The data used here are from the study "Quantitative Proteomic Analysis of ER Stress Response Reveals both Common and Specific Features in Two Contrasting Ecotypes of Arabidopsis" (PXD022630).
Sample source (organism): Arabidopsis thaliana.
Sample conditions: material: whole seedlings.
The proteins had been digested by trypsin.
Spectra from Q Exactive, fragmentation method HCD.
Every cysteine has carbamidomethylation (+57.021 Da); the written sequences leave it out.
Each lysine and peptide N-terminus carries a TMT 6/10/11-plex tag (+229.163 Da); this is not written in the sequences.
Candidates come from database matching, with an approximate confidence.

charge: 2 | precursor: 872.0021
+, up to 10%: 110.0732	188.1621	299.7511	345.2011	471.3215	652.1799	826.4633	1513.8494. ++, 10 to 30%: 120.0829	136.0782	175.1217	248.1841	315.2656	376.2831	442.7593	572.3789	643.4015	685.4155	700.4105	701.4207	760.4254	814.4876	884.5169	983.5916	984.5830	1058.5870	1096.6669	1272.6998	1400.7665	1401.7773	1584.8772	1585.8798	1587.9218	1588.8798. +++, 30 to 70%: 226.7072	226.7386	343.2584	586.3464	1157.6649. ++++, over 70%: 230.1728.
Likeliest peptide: LQDVQAVLLCAQR (prob. 99%)
Elemental formula: C72[13C]4H132N21[15N]O22S; Error: +10.6 ppm; Explained intensity: 51%; Bond coverage: 8 of 12; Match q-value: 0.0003; Observed mass: 1741.990 Da; Stretches of unproven order: Q5-A6, L9-Q12
Fragment annotation: 175.12: y1+ +R, 760.43: y6+, 1058.59: y9+ +QAV, 1157.66: y10+ +V, 1272.70: y11+ +D, 1400.77: y12+ +Q, 343.26: b1+ +L, 471.32: b2+ +Q, 586.35: b3+ +D, 685.42: b4+ +V, 884.52: b6+ +QA, 983.59: b7+ +V, 1096.67: b8+ +L, 315.27: a1+, 230.17: cleaved tag, 984.58: b7+ M+1, 1401.78: y12+ M+1